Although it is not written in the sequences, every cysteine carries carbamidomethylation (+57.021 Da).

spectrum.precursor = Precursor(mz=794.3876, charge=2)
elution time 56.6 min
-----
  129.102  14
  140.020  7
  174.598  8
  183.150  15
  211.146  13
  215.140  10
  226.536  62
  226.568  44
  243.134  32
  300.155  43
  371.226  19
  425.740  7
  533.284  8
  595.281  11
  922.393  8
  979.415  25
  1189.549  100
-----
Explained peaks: 183.150 = internal PL-CO; 211.146 = internal PL; 215.140 = a(2); 243.134 = b(2); 300.155 = b(3); 595.281 = y(10)(2+); 922.393 = y(7); 979.415 = y(8); 1189.549 = y(10)
Leading candidate: LEGVPLGMEEETQR (fairly confident)
Mods: none | Chemical formula: C66H110N18O25S | Monoisotopic mass: 1586.7610 Da | Precursor mass error: -0.2 ppm | Explained intensity: 60% | Cleavages seen: 5 of 13 | Neutral mass: 1586.761 Da | Order not shown by the fragments: L1-E2, P5-L6, M8-R14

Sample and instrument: The sample derives from Fomitopsis pinicola. Proteins were cut into peptides with trypsin. The spectra were recorded on Orbitrap Exploris 480.